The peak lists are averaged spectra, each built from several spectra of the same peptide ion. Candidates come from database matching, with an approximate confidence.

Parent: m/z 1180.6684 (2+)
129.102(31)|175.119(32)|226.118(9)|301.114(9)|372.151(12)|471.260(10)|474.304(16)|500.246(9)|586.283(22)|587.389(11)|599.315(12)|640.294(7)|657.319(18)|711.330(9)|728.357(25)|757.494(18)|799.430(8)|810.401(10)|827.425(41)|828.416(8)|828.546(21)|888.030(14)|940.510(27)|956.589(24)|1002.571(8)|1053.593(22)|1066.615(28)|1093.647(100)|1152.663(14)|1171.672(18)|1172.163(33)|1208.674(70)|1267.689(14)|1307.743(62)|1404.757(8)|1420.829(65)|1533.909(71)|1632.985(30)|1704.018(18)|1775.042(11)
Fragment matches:
y1 175.119
int(NDA) 301.114
int(NDAA) 372.151
b4 471.260
y4 474.304
b5 586.283
y5 587.389
b6-NH3 640.294
b6 657.319
b7-NH3 711.330
b7 728.357
y7 757.494
a8 799.430
b8-NH3 810.401
b8 827.425
b8 isotope 828.416
y17++ 888.030
b9 940.510
y9 956.589
y19++ 1002.571
b10 1053.593
y20++ 1066.615
y10 1093.647
b11 1152.663
precursor-H2O++ 1171.672
precursor-NH3++ 1172.163
y11 1208.674
b12 1267.689
y12 1307.743
b13 1404.757
y13 1420.829
y14 1533.909
y15 1632.985
y16 1704.018
y17 1775.042
Matches:
1. LDKNDAAVLLVDHQAGLLSLVR	0.99
Molecular formula: C104H178N30O32; Matched intensity: 92%; Source protein: Probable hydrolase YcaC (ycaC, P21367); Location: 8-29; Taxon: Escherichia coli; Order taken from the database: L1-D2, Q14-A15, G16-L17, S19-V21

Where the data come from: Origin (species): Escherichia coli. Fragmentation used: HCD.